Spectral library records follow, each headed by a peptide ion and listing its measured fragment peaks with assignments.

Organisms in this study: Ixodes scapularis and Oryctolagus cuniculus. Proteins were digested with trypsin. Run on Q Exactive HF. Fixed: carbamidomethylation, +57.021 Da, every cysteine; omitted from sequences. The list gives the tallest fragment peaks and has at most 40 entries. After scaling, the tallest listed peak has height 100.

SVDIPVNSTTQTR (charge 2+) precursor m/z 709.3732
104.071 [3]
120.082 [4]
122.082 [28]
129.103 [36]
130.087 [3]
136.077 [4]
147.114 [6]
159.114 [32] <a2>
169.135 [11] <PV-CO internal>
175.120 [8] <y1>
176.072 [5]
187.109 [30] <b2>
197.130 [6] <PV internal>
201.125 [28]
218.152 [13]
231.151 [4]
276.171 [6] <y2>
302.137 [100] <b3>
308.091 [5]
323.099 [6]
333.180 [3]
387.226 [12] <a4>
415.222 [5] <b4>
493.757 [4] <y9-NH3^2>
502.266 [15] <y9^2>
606.329 [4] <y5>
609.309 [4]
641.318 [4]
649.827 [52]
690.345 [5]
693.358 [6] <y6>
695.791 [12]
805.374 [6]
807.402 [17] <y7>
906.467 [4] <y8>
952.442 [9]
1003.525 [55] <y9>
1023.482 [20]
1081.501 [10]
1170.551 [14]
Match confidence: 0.99

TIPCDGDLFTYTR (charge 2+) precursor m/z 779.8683
110.072 [26]
115.088 [17]
120.082 [50] <Imm-F>
122.082 [100]
129.103 [32]
136.077 [40] <Imm-Y>
147.114 [11]
175.120 [35] <y1>
187.109 [15]
187.145 [81] <a2>
201.125 [10] <DL-CO internal>
215.141 [11] <b2>
217.099 [10]
229.120 [9] <DL internal>
230.097 [27] <PC-CO internal>
235.110 [10]
258.092 [36] <PC internal>
276.167 [10] <y2>
373.119 [20] <PCD internal>
439.233 [12] <y3>
486.308 [12]
540.283 [30] <y4>
545.172 [21] <PCDGD internal>
636.846 [10]
672.802 [80] <y11^2>
687.349 [40] <y5>
701.335 [11]
743.372 [18]
791.458 [10]
800.438 [50] <y6>
814.424 [10]
849.434 [10]
947.468 [9]
949.497 [10]
962.541 [11]
972.489 [40] <y8>
1004.476 [13]
1087.516 [75] <y9>
1247.539 [47] <y10>
1344.604 [14] <y11>
Match confidence: 0.99

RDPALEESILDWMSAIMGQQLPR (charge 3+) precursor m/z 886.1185
201.124 [21] <SI internal>
229.119 [8] <LD internal>
272.174 [93] <y2>
272.972 [81]
284.126 [11] <DPA internal>
308.091 [95]
334.156 [8]
385.258 [11] <y3>
420.237 [8]
452.176 [34]
483.227 [9]
497.257 [9] <b9-H2O^2>
504.319 [10]
513.322 [10] <y4>
553.310 [10] <b5>
572.233 [10]
698.397 [100] <y6>
713.357 [11] <b12^2>
782.368 [22]
829.440 [71] <y7>
848.908 [9] <b15-H2O^2>
879.431 [12]
880.417 [19] <b8-H2O>
942.524 [27] <y8>
974.549 [20]
1011.518 [11] <b9>
1013.575 [8] <y9>
1100.593 [32] <y10>
1102.619 [8]
1124.606 [11] <b10>
1126.613 [9]
1178.587 [12]
1231.632 [9] <y11>
1239.636 [38] <b11>
1240.628 [40]
1241.648 [9]
1292.080 [9]
1325.635 [32]
1512.741 [9]
2456.076 [10]
Match confidence: 0.99

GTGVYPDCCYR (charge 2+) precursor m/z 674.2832
104.072 [4]
110.072 [4]
122.082 [100]
122.091 [4]
129.103 [26]
136.077 [32] <Imm-Y>
144.064 [14]
147.113 [4]
159.078 [7] <b2>
175.120 [8] <y1>
198.089 [21] <b3-H2O>
202.023 [16]
202.070 [4]
216.100 [4] <b3>
225.136 [7]
263.109 [4]
269.163 [14]
287.173 [23] <a4>
308.091 [22]
315.134 [6]
315.170 [11] <b4>
323.099 [13]
343.204 [50]
384.194 [79]
416.185 [4]
428.216 [4]
432.229 [8]
433.223 [4]
435.667 [23] <y6^2>
450.238 [9]
464.225 [4]
467.125 [7]
473.210 [7]
517.202 [4] <y7^2>
652.819 [12]
658.250 [12] <y4>
665.309 [4]
773.276 [8] <y5>
870.329 [49] <y6>
1033.389 [11] <y7>
Match confidence: 0.99